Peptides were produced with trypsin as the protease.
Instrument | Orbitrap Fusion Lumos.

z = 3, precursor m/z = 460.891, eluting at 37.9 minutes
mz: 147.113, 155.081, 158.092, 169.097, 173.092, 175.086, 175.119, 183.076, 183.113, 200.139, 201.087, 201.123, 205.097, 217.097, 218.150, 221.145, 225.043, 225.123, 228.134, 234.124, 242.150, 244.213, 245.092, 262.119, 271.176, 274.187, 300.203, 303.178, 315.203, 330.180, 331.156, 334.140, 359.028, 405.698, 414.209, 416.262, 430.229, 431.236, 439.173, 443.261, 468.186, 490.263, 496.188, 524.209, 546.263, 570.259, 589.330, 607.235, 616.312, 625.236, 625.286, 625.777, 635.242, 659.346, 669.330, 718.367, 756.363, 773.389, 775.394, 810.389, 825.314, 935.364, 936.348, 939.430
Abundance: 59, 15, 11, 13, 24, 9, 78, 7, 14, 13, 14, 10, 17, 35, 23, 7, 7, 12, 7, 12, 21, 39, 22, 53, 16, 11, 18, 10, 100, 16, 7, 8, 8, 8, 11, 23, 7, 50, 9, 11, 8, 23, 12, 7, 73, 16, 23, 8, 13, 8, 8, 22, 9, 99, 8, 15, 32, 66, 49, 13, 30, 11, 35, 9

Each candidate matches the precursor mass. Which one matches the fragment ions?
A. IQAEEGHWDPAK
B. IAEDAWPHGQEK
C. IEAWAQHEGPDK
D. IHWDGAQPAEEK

Option: A; peptide: IQAEEGHWDPAK.

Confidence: 99%
Peak identities:
147.113  y1+
218.150  y2+
315.203  y3+
430.229  y4+
616.312  y5+
810.389  y7+
405.698  y7++
939.430  y8+
570.259  y10++
242.150  b2+
200.139  y2-H2O+
201.123  y2-NH3+
625.286  y11-H2O++
625.777  y11-NH3++
225.123  b2-NH3+
439.173  internal HWD